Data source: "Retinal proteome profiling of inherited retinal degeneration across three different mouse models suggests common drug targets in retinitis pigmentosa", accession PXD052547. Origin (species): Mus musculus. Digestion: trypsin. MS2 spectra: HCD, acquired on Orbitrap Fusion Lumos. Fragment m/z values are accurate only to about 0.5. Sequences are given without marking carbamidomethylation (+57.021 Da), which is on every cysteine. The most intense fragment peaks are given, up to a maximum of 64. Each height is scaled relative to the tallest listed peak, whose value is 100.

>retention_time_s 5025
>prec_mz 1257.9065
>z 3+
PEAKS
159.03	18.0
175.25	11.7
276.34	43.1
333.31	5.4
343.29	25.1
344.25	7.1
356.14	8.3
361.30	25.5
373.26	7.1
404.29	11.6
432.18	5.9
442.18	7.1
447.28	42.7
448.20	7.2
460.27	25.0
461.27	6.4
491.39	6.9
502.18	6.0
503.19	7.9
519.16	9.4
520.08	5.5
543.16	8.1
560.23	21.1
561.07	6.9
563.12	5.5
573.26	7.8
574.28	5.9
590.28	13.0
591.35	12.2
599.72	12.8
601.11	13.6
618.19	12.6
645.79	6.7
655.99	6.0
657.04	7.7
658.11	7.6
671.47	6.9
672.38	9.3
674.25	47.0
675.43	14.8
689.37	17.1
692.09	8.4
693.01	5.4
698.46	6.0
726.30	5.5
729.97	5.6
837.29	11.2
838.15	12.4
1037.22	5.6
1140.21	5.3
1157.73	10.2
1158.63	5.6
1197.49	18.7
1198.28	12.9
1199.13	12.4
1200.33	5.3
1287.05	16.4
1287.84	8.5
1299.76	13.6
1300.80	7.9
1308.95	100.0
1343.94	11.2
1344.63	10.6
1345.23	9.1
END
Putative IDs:
1) SSWVMTCAYAPSGNYVACGGLDNICSIYNLK[+43.0058]TR (40%)
Ion assignments:
mz,ion
674.25,y5
276.34,y2
447.28,y3
361.30,b3
343.29,b3-H2O
460.27,b4
560.23,y4
1197.49,y9
159.03,imm W
675.43,y5 M+1
599.72,y9++
175.25,y1 or b2
1343.94,y24++
837.29,y6
1157.73,b10
573.26,b5-H2O
448.20,y3 M+1
442.18,b4-H2O
561.07,y4 M+1
461.27,b4 M+1
655.99,y10++
1158.63,b10 M+1
333.31,a3